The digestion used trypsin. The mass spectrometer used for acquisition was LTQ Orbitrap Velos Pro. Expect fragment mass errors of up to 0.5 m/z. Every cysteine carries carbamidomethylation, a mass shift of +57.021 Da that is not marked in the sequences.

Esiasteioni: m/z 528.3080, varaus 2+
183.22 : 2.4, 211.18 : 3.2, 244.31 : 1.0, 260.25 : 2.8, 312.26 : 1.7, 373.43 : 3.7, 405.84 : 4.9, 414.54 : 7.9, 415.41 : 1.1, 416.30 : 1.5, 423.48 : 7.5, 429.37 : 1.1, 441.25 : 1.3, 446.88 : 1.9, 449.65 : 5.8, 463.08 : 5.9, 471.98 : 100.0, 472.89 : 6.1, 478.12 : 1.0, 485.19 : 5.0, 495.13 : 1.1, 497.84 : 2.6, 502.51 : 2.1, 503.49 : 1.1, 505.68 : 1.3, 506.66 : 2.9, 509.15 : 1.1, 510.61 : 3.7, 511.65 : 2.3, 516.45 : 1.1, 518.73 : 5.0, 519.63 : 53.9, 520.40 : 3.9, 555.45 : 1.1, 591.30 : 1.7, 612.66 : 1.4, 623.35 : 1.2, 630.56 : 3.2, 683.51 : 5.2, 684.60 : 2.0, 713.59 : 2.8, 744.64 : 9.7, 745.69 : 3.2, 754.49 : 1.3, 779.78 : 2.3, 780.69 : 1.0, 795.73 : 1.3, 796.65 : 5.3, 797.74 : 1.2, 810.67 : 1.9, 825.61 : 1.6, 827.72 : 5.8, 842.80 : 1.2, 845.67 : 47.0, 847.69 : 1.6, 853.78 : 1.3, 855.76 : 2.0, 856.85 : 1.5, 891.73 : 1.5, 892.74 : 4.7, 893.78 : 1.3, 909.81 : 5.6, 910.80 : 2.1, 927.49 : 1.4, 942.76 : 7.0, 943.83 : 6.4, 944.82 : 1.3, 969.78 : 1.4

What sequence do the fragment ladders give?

The precursor appears at m/z 528.3080 with charge 2+; its neutral mass is 1054.601 Da.

y-ion series, C-terminus onward, starting at 19.018 (water plus a proton):
y2 260.25: +241.23 = tentatively K/Q + L/I, order unknown
y3 373.43: +113.18 = L/I
y4 502.51: +129.08 = E
y5 630.56: +128.05 = K/Q
y6 744.64: +114.08 = N
y7 845.67: +101.03 = T
y8 942.76: +97.09 = P
Mass difference, last y ion to MH+: 112.85 = L/I

The b series is read from the N-terminus and starts from a proton (1.007):
b2 211.18: +210.17 = tentatively L/I + P, order unknown
b 683.51: +472.33 = an open gap
b 796.65: +113.14 = L/I
b 909.81: +113.16 = L/I
From the final b ion to the full peptide (MH+, water subtracted): 127.79 = K/Q

Peptide match LPTNQELLK; calc. mass 1054.602 Da. The ladders do not distinguish L from I or K from Q.

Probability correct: 0.99
Peak identities: b(2) (211.18), y(2) (260.25), y(3) (373.43), y(7)^2+ (423.48), y(8)^2+ (471.98), y(4) (502.51), precursor-H2O^2+ (519.63), y(5) (630.56), b(6) (683.51), b(6) isotope (684.60), y(6) (744.64), y(6) isotope (745.69), b(7) (796.65), b(7) isotope (797.74), y(7)-H2O (827.72), y(7) (845.67), b(8)-NH3 (892.74), b(8)-NH3 isotope (893.78), b(8) (909.81), b(8) isotope (910.80), y(8) (942.76)